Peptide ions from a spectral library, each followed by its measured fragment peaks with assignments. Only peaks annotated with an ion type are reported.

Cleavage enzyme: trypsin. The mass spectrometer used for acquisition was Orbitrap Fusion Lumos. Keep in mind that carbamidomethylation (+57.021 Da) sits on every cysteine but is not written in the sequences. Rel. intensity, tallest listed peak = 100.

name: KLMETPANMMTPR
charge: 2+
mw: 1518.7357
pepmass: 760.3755
mz_array: [175.119, 214.192, 217.137, 224.176, 225.160, 233.095, 242.187, 245.132, 255.146, 261.091, 272.172, 283.141, 345.231, 355.216, 356.200, 362.139, 373.224, 414.182, 484.259, 504.260, 545.222, 575.323, 585.307, 603.319, 635.301, 646.271, 749.344, 751.363, 820.380, 917.433, 1000.467, 1018.480, 1129.514, 1147.524, 1260.548, 1278.564, 1373.642, 1391.644]
intensity_array: [3, 3, 3, 5, 3, 2, 4, 3, 6, 4, 8, 5, 2, 5, 2, 4, 6, 4, 2, 3, 3, 4, 3, 3, 4, 3, 6, 2, 8, 100, 3, 35, 7, 37, 5, 65, 2, 31]
assignment: ["y1", "a2", "int LM-CO", "b2-H2O", "b2-NH3", "int MT", "b2", "int LM", "y2-NH3", "int ME", "y2", "int PAN", "a3", "b3-H2O", "b3-NH3", "int MET", "b3", "int PANM", "b4-H2O", "y4", "int PANMM", "a5", "b5-H2O", "b5", "y5", "int PANMMT", "y6", "p-H2O++", "y7", "y8", "y9-H2O", "y9", "b10-H2O", "b10", "y11-H2O", "y11", "y12-H2O", "y12"]
Posterior probability: 99%

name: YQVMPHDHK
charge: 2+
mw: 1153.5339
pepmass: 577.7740
mz_array: [110.071, 129.102, 136.076, 147.113, 235.118, 253.093, 266.161, 275.103, 284.172, 292.130, 350.147, 381.187, 391.198, 399.198, 481.191, 487.732, 505.217, 518.251, 536.259, 615.302, 633.312, 746.341, 764.352, 845.411, 863.419, 974.452]
intensity_array: [8, 23, 79, 18, 9, 11, 15, 18, 26, 89, 26, 7, 24, 20, 6, 7, 12, 8, 25, 24, 100, 10, 37, 8, 65, 12]
assignment: ["immonium H", "y1-H2O", "immonium Y", "y1", "int PH", "int HD", "y2-H2O", "b2-NH3", "y2", "b2", "int PHD", "y3-H2O", "b3", "y3", "int MPHD", "y8-NH3++", "b4-NH3", "y4-H2O", "y4", "y5-H2O", "y5", "y6-H2O", "y6", "y7-H2O", "y7", "y8-NH3"]
Posterior probability: 99%

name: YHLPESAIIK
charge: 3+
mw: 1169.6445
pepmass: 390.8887
mz_array: [129.102, 130.086, 136.075, 147.112, 157.133, 159.076, 185.128, 187.144, 199.180, 211.144, 223.155, 227.103, 227.175, 242.186, 251.150, 260.197, 272.160, 273.134, 301.130, 340.187, 373.281, 396.203, 414.213, 444.317, 531.349, 640.308, 642.380]
intensity_array: [31, 22, 45, 45, 6, 5, 4, 3, 10, 2, 5, 2, 3, 6, 10, 47, 13, 8, 88, 2, 14, 6, 100, 11, 16, 3, 4]
assignment: ["y1-H2O", "y1-NH3", "immonium Y", "y1", "int AI-CO", "int SA", "int AI", "y3++", "int II-CO", "int LP", "int HL-CO", "int PE", "int II", "y2-H2O", "int HL", "y2", "int SAI", "a2", "b2", "int LPE", "y3", "b3-H2O", "b3", "y4", "y5", "b5", "y6-H2O"]
Posterior probability: 99%

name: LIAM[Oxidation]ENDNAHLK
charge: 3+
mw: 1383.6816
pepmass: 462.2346
mz_array: [129.102, 130.086, 147.113, 199.181, 227.176, 260.198, 323.147, 397.257, 468.294, 582.338, 679.357, 811.408, 922.442, 923.432, 940.452, 1023.492, 1087.481, 1094.519]
intensity_array: [22, 9, 21, 100, 20, 20, 6, 25, 15, 22, 8, 44, 16, 23, 80, 18, 18, 34]
assignment: ["y1-H2O", "y1-NH3", "y1", "a2", "b2", "y2", "int NAH", "y3", "y4", "y5", "y6-H2O", "y7", "y8-H2O", "y8-NH3", "y8", "y9-CH4SO", "y9", "y10-CH4SO"]
Posterior probability: 99%